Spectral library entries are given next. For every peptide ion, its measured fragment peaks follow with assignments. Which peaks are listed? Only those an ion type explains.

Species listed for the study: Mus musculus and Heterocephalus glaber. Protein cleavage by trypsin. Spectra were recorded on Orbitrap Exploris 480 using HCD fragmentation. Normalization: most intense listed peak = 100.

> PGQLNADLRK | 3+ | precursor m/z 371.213
- 129.103 [31] = y1-H2O
- 130.087 [10] = y1-NH3
- 147.113 [17] = y1
- 155.082 [11] = b2
- 186.087 [44] = int(GQ)
- 208.653 [13] = y3^2
- 255.146 [16] = a3
- 283.140 [100] = b3
- 286.187 [10] = y2-NH3
- 301.684 [10] = y5^2
- 303.217 [14] = y2
- 358.706 [10] = y6^2
- 365.540 [14] = prec-NH3^3
- 368.231 [11] = a4
- 396.226 [37] = b4
- 415.246 [17] = y7^2
- 416.298 [93] = y3
- 493.240 [23] = b5-NH3
- 499.272 [11] = y9-NH3^2
- 510.267 [19] = b5
- 513.314 [11] = y4-H2O
- 531.326 [72] = y4
- 602.365 [56] = y5
- 699.379 [20] = y6-NH3
- 812.465 [17] = y7-NH3
- 829.489 [22] = y7
Chance of being right: 99%

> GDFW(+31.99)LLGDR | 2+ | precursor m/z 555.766
- 120.081 [86] = immonium F
- 145.061 [5] = a2
- 173.056 [9] = b2
- 175.119 [36] = y1
- 235.108 [5] = int(DF-CO)
- 263.104 [2] = int(DF)
- 273.120 [4] = y2-NH3
- 286.139 [6] = int(LGD)
- 290.147 [5] = y2
- 304.166 [5] = int(W(+31.99)L-CO)
- 320.126 [11] = b3
- 330.143 [10] = y3-NH3
- 332.163 [6] = int(W(+31.99)L)
- 338.154 [5] = int(FW(+31.99)-CO)
- 347.168 [75] = y3
- 366.147 [16] = int(FW(+31.99))
- 443.227 [7] = y4-NH3
- 460.252 [100] = y4
- 479.228 [5] = int(FW(+31.99)L)
- 481.172 [5] = int(DFW(+31.99))
- 510.197 [3] = a4
- 520.185 [4] = b4-H2O
- 538.193 [7] = b4
- 573.336 [94] = y5
- 773.401 [3] = y6-H2O
- 774.381 [23] = y6-NH3
- 791.407 [43] = y6
- 938.472 [20] = y7
Chance of being right: 90%

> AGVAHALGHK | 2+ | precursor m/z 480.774
- 110.071 [78] = immonium H
- 129.103 [57] = y1-H2O
- 130.087 [26] = y1-NH3
- 147.114 [36] = y1
- 209.103 [28] = int(AH)
- 228.134 [58] = b3
- 284.173 [18] = y2
- 331.691 [41] = y6^2
- 341.196 [28] = y3
- 367.209 [45] = y7^2
- 379.209 [17] = int(VAHA)
- 408.235 [36] = y8-NH3^2
- 436.231 [28] = b5
- 445.253 [40] = y9^2
- 454.278 [41] = y4
- 471.771 [40] = prec-H2O^2
- 525.313 [91] = y5
- 662.375 [100] = y6
- 677.369 [28] = b8
- 733.412 [89] = y7
- 814.428 [25] = b9
Chance of being right: 99%

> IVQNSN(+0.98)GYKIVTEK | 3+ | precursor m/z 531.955
- 129.102 [39] = y1-H2O
- 130.087 [13] = y1-NH3
- 136.076 [12] = immonium Y
- 147.113 [21] = y1
- 185.165 [100] = a2
- 213.159 [25] = b2
- 228.135 [17] = int(VQ)
- 243.109 [9] = int(QN)
- 258.147 [12] = y2-H2O
- 276.155 [9] = y2
- 330.141 [6] = int(QNS)
- 341.219 [7] = b3
- 377.204 [32] = y3
- 469.268 [26] = y8^2
- 476.274 [18] = y4
- 526.784 [19] = y9^2
- 570.303 [18] = y10^2
- 589.356 [23] = y5
- 618.312 [8] = y11-H2O^2
- 618.814 [9] = y11-NH3^2
- 627.321 [30] = y11^2
- 682.349 [32] = y12-H2O^2
- 682.840 [74] = y12-NH3^2
- 691.353 [10] = y12^2
- 717.456 [11] = y6
- 740.884 [14] = y13^2
- 937.536 [22] = y8
- 1052.562 [22] = y9
- 1139.588 [19] = y10
- 1235.613 [6] = y11-H2O
- 1253.645 [11] = y11
Chance of being right: 99%